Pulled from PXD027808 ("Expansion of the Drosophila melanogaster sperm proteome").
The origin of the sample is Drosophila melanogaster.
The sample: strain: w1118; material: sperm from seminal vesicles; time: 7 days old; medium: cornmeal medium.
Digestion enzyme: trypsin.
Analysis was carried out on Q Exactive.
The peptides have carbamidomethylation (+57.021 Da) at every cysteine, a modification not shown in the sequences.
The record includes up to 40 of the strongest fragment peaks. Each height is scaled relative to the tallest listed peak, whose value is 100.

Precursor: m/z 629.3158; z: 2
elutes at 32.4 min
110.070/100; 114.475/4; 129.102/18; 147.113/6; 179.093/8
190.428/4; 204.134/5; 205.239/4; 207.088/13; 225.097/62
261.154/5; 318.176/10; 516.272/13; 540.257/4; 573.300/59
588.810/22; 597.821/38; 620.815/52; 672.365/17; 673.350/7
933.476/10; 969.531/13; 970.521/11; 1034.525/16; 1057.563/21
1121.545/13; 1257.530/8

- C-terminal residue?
  K, that is, lysine.

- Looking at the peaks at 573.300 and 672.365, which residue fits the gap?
  The separation is 99.065, consistent with valine (V) at residue mass 99.068.

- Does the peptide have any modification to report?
  Yes, report oxidation on M4.

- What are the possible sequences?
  {"HSTM[+15.9949]LVGPTGGGK": "99%"}

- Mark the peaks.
  147.113 (y1), 204.134 (y2), 261.154 (y3), 318.176 (y4), 516.272 (y6), 573.300 (y7), 672.365 (y8), 225.097 (b2), 129.102 (y1-H2O), 969.531 (y11-CH4SO), 207.088 (b2-H2O), 933.476 (b10-CH4SO), 110.070 (immonium H)

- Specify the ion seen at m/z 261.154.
  It is y3 at m/z 261.154: the last 3 residues (GGK), charge 1+.

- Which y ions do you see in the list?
  y1, y2, y3, y4, y6, y7 and y8.

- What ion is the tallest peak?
  You are looking at immonium H at m/z 110.070, which corresponds to the immonium ion of histidine.